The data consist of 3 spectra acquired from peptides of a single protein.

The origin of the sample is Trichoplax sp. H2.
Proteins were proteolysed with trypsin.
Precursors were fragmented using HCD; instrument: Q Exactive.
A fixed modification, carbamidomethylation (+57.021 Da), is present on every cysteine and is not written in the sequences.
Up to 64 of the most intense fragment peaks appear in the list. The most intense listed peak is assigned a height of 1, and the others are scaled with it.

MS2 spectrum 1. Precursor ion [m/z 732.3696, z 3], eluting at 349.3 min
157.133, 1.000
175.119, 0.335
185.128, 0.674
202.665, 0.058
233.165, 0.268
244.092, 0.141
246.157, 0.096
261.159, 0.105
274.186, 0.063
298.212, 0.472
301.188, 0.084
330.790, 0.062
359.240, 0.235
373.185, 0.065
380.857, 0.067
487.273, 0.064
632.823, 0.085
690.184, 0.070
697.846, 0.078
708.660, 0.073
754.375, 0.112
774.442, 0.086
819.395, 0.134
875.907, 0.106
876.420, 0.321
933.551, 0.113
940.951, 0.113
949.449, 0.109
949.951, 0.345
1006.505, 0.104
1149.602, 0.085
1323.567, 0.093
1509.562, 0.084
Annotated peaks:
* 157.133 = a2
* 175.119 = y1
* 185.128 = b2
* 233.165 = int(LF-CO)
* 244.092 = int(NE)
* 246.157 = y2
* 261.159 = int(LF)
* 298.212 = b3
* 301.188 = y5^2
* 359.240 = y3
* 754.375 = y13^2
* 875.907 = y15^2
* 933.551 = y8
* 949.449 = y16^2
Proposed sequence: ALLFNENEDTDGFKEIIAR, very strong, 99%

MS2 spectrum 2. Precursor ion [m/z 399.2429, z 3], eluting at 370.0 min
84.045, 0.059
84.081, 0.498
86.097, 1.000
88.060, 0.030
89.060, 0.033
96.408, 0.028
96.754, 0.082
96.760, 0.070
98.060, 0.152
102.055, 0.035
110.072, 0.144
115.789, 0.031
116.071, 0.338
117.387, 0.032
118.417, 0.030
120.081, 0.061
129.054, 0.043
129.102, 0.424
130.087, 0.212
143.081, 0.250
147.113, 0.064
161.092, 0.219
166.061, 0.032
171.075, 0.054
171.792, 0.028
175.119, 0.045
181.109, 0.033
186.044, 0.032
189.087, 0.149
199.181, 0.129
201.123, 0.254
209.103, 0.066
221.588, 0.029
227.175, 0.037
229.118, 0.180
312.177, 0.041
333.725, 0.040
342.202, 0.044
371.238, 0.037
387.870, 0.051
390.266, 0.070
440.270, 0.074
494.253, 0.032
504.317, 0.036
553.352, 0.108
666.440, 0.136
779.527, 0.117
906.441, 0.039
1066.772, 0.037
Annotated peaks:
* 84.081 = imm(K-NH3)
* 86.097 = imm(L/I)
* 110.072 = imm(H)
* 129.102 = y1-H2O
* 130.087 = y1-NH3
* 147.113 = y1
* 161.092 = a2
* 171.075 = b2-H2O
* 189.087 = b2
* 199.181 = int(II-CO)
* 201.123 = int(DI-CO)
* 227.175 = int(II)
* 229.118 = int(DI)
* 333.725 = y5^2
* 342.202 = int(DII)
* 390.266 = y6^2
* 440.270 = y3
* 504.317 = y8^2
* 553.352 = y4
* 666.440 = y5
* 779.527 = y6
Proposed sequence: STDIILIHRK, very strong, 99%

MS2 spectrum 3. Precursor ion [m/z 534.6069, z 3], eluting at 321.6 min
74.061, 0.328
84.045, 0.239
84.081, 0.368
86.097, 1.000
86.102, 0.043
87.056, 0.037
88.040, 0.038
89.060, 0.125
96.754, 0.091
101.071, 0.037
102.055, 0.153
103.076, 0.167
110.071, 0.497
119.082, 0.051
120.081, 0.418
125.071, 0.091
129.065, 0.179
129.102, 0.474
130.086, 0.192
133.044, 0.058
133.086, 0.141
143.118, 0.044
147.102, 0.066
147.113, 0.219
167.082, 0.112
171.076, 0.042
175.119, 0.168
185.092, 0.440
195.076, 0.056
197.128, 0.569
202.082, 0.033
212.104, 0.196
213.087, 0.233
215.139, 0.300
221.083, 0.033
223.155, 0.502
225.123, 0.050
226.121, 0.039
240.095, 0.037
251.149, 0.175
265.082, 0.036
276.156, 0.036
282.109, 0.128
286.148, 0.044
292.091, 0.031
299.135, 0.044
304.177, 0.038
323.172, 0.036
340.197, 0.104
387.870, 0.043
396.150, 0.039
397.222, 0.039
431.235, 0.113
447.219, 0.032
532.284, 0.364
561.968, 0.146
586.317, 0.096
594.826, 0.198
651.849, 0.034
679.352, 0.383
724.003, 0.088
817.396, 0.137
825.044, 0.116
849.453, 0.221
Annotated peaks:
* 74.061 = imm(T)
* 84.045 = imm(Q-NH3)
* 84.081 = imm(K-NH3)
* 86.097 = imm(L/I)
* 87.056 = imm(N)
* 88.040 = a1
* 101.071 = imm(Q)
* 120.081 = imm(F)
* 175.119 = y1
* 185.092 = a2
* 195.076 = b2-H2O
* 213.087 = b2
* 282.109 = b3-H2O
* 286.148 = y2-NH3
* 299.135 = int(PSN)
* 340.197 = int(PNK)
* 396.150 = b4-H2O
* 397.222 = int(PNKG)
* 431.235 = y3
* 532.284 = y4
* 586.317 = y10-NH3^2
* 594.826 = y10^2
* 651.849 = y11^2
* 679.352 = y5
* 849.453 = y7
Proposed sequence: DPSNPNKGIFTQQR, very strong, 99%

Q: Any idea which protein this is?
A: glutamyl aminopeptidase (TRIADDRAFT_63839, B3RUZ0, Trichoplax adhaerens).

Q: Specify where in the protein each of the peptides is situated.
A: STDIILIHRK (149-158), ALLFNENEDTDGFKEIIAR (361-379), DPSNPNKGIFTQQR (545-558).

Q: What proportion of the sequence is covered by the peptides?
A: The sequence coverage is 43 of 671 residues, equal to 6%.